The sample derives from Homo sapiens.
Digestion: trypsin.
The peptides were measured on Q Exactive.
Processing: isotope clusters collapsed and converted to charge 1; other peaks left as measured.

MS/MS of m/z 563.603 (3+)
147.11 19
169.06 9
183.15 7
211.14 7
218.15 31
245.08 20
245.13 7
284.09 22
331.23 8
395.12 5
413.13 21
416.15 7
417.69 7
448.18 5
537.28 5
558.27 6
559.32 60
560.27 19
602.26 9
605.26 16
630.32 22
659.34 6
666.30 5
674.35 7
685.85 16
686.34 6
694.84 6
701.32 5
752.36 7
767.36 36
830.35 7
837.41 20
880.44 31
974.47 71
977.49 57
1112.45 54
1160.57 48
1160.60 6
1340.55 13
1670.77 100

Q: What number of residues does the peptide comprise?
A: Its length is 15 residues.

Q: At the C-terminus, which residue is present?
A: Lysine [K].

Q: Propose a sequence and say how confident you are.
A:
#1 QGDEVSVHYDPMIAK	99%

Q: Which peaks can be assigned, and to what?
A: y1 at 147.11, b2-NH3 at 169.06, y2 at 218.15, internal DE at 245.08, internal MI at 245.13, b3-NH3 at 284.09, y3 at 331.23, b4-NH3 at 413.13, internal HYD at 416.15, b8-H2O 2+ at 417.69, y9 2+ at 537.28, y5 at 559.32, b11-H2O 2+ at 605.26, y11 2+ at 630.32, y6 at 674.35, y12-H2O 2+ at 685.85, y12-NH3 2+ at 686.34, y12 2+ at 694.84, y13 2+ at 752.36, y7 at 837.41, y8 at 974.47, b10-H2O at 1112.45, y10 at 1160.57, b12-H2O at 1340.55

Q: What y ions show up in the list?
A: y1, y2, y3, y5, y6, y7, y8, y9, y10, y11, y12 and y13.

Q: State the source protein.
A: Methylcrotonoyl-CoA carboxylase subunit alpha, mitochondrial (MCCC1, Q96RQ3), residues 422 to 436.

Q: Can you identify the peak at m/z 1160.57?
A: The peak at m/z 1160.57 is y10: the last 10 residues (SVHYDPMIAK), charge 1+.